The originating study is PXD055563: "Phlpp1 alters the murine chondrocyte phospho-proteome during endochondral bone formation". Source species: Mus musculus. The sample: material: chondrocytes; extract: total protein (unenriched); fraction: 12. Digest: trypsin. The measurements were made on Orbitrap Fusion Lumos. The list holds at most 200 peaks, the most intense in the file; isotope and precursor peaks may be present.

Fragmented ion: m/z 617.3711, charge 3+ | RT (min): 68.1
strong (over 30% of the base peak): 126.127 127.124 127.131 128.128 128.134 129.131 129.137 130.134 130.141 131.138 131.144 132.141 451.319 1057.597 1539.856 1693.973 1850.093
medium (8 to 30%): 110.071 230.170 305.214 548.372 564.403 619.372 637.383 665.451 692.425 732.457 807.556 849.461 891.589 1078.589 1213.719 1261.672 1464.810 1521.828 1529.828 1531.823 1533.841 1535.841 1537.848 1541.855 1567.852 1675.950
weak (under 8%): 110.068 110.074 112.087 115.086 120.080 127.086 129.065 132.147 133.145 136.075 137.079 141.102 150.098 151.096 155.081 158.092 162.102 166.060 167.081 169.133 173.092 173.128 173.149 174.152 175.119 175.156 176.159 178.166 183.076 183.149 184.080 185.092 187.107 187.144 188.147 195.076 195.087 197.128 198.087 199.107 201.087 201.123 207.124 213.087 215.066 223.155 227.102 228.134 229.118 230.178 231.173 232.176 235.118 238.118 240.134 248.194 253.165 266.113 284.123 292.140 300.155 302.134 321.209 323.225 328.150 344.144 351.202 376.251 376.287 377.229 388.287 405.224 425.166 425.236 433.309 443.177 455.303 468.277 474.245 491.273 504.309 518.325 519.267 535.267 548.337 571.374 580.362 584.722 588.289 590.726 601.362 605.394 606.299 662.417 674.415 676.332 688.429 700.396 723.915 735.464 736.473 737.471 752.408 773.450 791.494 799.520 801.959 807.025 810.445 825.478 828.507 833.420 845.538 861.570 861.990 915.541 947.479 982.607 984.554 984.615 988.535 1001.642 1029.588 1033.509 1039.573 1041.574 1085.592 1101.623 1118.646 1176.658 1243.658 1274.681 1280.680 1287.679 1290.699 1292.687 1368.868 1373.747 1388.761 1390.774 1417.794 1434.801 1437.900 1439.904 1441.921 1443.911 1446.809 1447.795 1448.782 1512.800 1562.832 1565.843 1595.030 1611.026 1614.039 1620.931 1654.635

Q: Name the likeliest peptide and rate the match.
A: (tmtpro)-VNTLIRPDGEK(tmtpro) (0.99)

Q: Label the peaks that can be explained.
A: 112.087 immonium R-NH3, 126.127 reporter, 127.124 reporter, 127.131 reporter, 128.128 reporter, 128.134 reporter, 129.131 reporter, 129.137 reporter, 130.134 reporter, 130.141 reporter, 131.138 reporter, 131.144 reporter, 132.141 reporter, 132.147 reporter, 133.145 reporter, 305.214 tag ion, 376.287 a1, 425.236 y5²⁺, 433.309 y1-H2O, 451.319 y1, 518.325 b2, 580.362 y2, 601.362 b3-H2O, 619.372 b3, 637.383 y3, 700.396 b10²⁺, 723.915 y10²⁺, 732.457 b4, 752.408 y4, 828.507 b5-NH3, 845.538 b5, 849.461 y5, 984.615 b6-NH3, 988.535 y6-NH3, 1001.642 b6, 1101.623 y7-NH3, 1118.646 y7, 1213.719 b8, 1446.809 y10, 1850.093 prec

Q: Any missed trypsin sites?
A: Zero missed sites.

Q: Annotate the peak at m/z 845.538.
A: m/z 845.538: b5, the first 5 residues (VNTLI), charge 1+.

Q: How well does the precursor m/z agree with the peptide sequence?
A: Error in ppm: -0.2 (calculated m/z 617.3712).

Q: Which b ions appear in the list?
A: b2, b3, b4, b5, b6, b8 and b10.